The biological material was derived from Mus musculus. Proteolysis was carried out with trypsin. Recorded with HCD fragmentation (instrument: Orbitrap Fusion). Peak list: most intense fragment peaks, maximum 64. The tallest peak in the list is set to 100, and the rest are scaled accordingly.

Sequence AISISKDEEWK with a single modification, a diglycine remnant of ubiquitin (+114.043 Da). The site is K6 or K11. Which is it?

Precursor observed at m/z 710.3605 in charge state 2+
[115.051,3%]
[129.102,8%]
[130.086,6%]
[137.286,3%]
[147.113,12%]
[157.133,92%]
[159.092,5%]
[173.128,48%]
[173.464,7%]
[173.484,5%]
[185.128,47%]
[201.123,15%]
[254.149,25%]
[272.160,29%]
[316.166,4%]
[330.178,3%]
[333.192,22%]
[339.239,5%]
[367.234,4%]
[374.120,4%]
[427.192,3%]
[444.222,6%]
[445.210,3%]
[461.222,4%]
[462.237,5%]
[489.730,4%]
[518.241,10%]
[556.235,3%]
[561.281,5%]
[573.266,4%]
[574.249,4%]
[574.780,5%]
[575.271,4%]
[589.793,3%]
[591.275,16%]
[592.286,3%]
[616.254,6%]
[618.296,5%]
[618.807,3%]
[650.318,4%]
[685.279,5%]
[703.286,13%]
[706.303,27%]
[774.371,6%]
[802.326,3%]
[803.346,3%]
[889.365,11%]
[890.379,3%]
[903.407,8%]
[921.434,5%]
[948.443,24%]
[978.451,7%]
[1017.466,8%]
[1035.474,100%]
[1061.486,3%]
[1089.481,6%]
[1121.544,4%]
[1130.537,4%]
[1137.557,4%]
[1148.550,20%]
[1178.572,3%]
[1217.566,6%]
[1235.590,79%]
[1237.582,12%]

There is a fit between y2 at 333.192, y4 at 591.275 and y5 at 706.303 and K6, and none between y2 at 333.192, y4 at 591.275 and y5 at 706.303 and K11. K6 bears the modification, and the peptide is AISISK[GG]DEEWK.

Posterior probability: 99%
Identified fragments: 147.113 y1, 333.192 y2, 462.237 y3, 591.275 y4, 706.303 y5, 948.443 y6, 1035.474 y7, 518.241 y7^2, 1148.550 y8, 574.780 y8^2, 1235.590 y9, 618.296 y9^2, 185.128 b2, 272.160 b3, 129.102 y1-H2O, 130.086 y1-NH3, 316.166 y2-NH3, 444.222 y3-H2O, 445.210 y3-NH3, 573.266 y4-H2O, 574.249 y4-NH3, 1017.466 y7-H2O, 1130.537 y8-H2O, 254.149 b3-H2O, 367.234 b4-H2O, 157.133 a2, 173.128 int. IS-CO, 201.123 int. IS, 330.178 int. SK[GG], 374.120 int. DEE, 616.254 int. K[GG]DEE, 159.092 imm(W)